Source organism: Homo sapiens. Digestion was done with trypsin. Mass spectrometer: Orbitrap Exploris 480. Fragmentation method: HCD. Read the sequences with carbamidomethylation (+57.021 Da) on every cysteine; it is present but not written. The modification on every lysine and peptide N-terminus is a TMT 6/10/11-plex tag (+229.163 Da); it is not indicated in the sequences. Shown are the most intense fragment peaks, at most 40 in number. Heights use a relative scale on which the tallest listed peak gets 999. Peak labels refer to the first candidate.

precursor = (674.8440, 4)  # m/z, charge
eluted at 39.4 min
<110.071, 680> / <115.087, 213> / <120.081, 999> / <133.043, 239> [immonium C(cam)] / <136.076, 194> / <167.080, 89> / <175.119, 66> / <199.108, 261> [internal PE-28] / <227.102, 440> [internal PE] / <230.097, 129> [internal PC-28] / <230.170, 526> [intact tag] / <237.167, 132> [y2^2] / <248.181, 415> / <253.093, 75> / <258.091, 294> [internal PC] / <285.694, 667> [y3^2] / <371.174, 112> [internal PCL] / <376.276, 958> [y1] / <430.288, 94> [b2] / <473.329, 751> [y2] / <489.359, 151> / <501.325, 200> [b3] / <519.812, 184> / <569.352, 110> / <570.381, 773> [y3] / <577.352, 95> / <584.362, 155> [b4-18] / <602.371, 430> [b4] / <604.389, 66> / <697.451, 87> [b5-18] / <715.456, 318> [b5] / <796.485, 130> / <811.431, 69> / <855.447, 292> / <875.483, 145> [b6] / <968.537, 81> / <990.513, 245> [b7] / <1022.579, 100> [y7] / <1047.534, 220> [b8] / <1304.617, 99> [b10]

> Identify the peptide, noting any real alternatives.
SLATLCDGPCPCLPEPEPPK
Conf.: confident, 99%
Close rivals: nothing close

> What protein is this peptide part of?
Testican-1 (SPOCK1, Q08629), residues 171 to 190.

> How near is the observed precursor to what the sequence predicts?
Against the calculated m/z of 674.8429, the error is +1.6 ppm.